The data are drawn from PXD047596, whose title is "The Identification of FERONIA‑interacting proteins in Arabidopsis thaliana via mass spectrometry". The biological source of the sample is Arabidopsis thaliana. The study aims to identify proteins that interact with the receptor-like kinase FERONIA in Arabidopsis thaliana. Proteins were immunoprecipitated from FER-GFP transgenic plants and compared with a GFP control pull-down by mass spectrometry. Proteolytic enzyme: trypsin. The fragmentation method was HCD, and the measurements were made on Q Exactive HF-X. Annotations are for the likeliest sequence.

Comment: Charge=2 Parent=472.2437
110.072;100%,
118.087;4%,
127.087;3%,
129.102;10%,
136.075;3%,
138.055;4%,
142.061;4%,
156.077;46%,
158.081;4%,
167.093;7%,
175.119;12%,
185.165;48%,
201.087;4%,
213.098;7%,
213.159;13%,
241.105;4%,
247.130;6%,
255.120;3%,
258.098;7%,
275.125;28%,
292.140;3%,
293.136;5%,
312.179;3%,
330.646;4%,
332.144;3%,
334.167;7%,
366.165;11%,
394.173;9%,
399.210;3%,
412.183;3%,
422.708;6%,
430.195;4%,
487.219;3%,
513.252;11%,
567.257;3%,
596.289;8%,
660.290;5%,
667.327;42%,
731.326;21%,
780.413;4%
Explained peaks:
m/z 110.072: Imm-H
m/z 175.119: y1
m/z 185.165: a2
m/z 213.159: b2
m/z 312.179: y2
m/z 330.646: y5(2+)
m/z 334.167: y6-CH4SO(2+)
m/z 366.165: y6(2+)
m/z 399.210: y3
m/z 422.708: y7(2+)
m/z 513.252: y4
m/z 596.289: y5-CH4SO
m/z 660.290: y5
m/z 667.327: y6-CH4SO
m/z 731.326: y6
m/z 780.413: y7-CH4SO
ID: VIAM(+15.99)NSHR, confident, 99%
PTMs: oxidation on M4
Molecular formula: C38H66N14O12S
Calculated mass: 942.4705 Da
Precursor mass error: +2.4 ppm
Matched intensity: 63%
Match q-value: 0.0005
Observed mass: 942.473 Da